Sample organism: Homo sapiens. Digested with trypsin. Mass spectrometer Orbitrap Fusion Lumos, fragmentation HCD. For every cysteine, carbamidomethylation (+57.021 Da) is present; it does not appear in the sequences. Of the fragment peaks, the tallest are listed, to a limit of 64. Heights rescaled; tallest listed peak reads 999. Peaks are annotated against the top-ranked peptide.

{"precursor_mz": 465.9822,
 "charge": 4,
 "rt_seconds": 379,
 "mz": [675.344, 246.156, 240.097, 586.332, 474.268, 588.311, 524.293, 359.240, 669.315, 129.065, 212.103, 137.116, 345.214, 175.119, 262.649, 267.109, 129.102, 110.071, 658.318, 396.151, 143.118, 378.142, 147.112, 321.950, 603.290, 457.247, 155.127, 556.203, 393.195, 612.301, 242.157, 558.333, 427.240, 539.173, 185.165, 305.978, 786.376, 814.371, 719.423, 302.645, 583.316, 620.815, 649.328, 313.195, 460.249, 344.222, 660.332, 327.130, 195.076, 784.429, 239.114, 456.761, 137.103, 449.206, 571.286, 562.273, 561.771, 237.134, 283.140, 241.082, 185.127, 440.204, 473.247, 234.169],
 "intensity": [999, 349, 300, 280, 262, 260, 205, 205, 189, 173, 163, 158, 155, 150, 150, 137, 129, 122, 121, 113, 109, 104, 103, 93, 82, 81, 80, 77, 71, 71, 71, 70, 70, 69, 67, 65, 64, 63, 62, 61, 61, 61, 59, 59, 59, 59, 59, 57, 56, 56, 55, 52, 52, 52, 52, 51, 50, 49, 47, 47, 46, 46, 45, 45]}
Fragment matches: 155.13 is y1 +K(+8); 242.16 is y2 +S; 313.20 is y3 +A; 427.24 is y4 +N; 524.29 is y5 +P; 262.65 is y5++; 649.33 is y12++; 267.11 is b2 +HE; 396.15 is b3 +E; 561.77 is b10++; 612.30 is b11++ +T; 669.32 is b12++ +N; 137.12 is y1-H2O; 378.14 is b3-H2O; 603.29 is b11-H2O++; 239.11 is a2; 283.14 is int. PNA; 110.07 is imm H; 562.27 is b10++ iso1
Peptide: HEEAPGHR(+10)PTTNPNASK(+8) 99%
Formula: C64[13C]12H119N21[15N]6O27 | Theoretical neutral mass: 1859.8993 Da | Precursor error: +0.2 ppm | Matched intensity: 25% | Backbone bonds with an ion: 10 of 16 | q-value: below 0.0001 | From protein: Cysteine and glycine-rich protein 1 (CSRP1, P21291) | Residues: 92-108 | Taxon: Homo sapiens | Precursor neutral mass: 1859.900 Da | Order taken from the database: H1-E2, A4-P5, G6-T10